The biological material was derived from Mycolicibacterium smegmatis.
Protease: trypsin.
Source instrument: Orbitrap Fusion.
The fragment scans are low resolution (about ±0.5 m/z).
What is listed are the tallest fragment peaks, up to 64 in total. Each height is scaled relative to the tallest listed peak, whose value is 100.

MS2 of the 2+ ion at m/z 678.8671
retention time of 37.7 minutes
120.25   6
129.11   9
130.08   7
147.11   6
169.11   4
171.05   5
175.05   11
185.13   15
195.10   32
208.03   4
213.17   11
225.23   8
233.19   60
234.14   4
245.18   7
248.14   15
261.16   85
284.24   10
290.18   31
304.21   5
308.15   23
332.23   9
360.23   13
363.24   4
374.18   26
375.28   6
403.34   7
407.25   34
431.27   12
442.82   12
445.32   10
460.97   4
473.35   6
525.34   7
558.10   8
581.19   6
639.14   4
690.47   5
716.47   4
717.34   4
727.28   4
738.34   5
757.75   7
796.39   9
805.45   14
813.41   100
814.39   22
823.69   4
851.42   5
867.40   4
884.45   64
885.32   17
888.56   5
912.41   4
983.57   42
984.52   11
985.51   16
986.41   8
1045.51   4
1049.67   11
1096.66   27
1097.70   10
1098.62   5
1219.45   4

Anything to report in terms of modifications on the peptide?
No, none.

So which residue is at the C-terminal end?
Residue: arginine (R).

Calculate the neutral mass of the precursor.
Neutral mass = 2 × (m/z − 1.00728) = 1355.720 Da.

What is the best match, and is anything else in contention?
#1 IFLVAPSSTHER, 99%

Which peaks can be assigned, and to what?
{"y1 +R": 175.05, "y2 +E": 304.21, "y6": 716.47, "y7 +P": 813.41, "y7++": 407.25, "y8 +A": 884.45, "y8++": 442.82, "y9 +V": 983.57, "y10 +L": 1096.66, "b2 +IF": 261.16, "b3 +L": 374.18, "b4 +V": 473.35, "y4-NH3": 525.34, "y7-NH3": 796.39, "y8-NH3": 867.40, "a2": 233.19, "a4": 445.32, "a9": 888.56, "immonium F": 120.25, "b3 iso1": 375.28, "y7 iso1": 814.39, "y8 iso1": 885.32, "y9 iso1": 984.52, "y10 iso1": 1097.70}